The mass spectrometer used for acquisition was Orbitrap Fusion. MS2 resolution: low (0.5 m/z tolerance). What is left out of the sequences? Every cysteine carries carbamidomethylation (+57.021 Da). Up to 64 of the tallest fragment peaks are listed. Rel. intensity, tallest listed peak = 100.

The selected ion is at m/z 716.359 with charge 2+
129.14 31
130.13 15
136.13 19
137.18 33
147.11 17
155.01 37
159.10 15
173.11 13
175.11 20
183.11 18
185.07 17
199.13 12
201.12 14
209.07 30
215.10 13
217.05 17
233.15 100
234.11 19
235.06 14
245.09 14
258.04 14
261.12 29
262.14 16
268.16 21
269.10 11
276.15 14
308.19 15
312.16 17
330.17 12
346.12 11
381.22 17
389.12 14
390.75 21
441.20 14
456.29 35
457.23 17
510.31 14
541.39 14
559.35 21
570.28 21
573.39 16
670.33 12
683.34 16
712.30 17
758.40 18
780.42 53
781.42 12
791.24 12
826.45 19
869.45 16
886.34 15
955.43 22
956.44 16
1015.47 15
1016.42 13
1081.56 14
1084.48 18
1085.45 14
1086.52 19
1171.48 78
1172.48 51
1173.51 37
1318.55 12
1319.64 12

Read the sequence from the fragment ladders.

The precursor sits at m/z 716.359 with charge 2+, so the neutral mass is 1430.703 Da.

The y ladder begins at 19.018 (water plus a proton) and is read from the C-terminus:
y? 155.01: +135.99 = a gap that this step does not resolve
y? 268.16: +113.15 = L/I
y? 381.22: +113.06 = L/I
y? 510.31: +129.09 = E
y? 712.30: +201.99 = a gap that fits A + M, or D + S, or T + T (order open)
y? 826.45: +114.15 = N
y? 955.43: +128.98 = E
y? 1084.48: +129.05 = E
y? 1171.48: +87.00 = S
y? 1318.55: +147.07 = F
Gap from the last y ion to MH+: 113.16 = L/I

Reading, N- to C-terminus: LFSEEN[201.99 Da]ELL[135.99 Da] (unresolved stretches are given as masses). L stands for leucine or isoleucine, which have the same mass.

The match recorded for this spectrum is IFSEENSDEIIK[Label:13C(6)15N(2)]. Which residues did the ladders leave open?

SD weighs 202.059, for the gap of 201.99.
K[Label:13C(6)15N(2)] weighs 136.109, for the gap of 135.99.
Its calculated mass is 1430.702 Da, and the precursor gives 1430.703.

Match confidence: firm, 99%
Identified fragments: 155.01 is y1; 268.16 is y2; 381.22 is y3; 510.31 is y4; 712.30 is y6; 826.45 is y7; 955.43 is y8; 1084.48 is y9; 1171.48 is y10; 1318.55 is y11; 261.12 is b2; 137.18 is y1-18; 330.17 is b3-18; 233.15 is a2; 956.44 is y8 M+1; 1085.45 is y9 M+1; 1172.48 is y10 M+1; 1319.64 is y11 M+1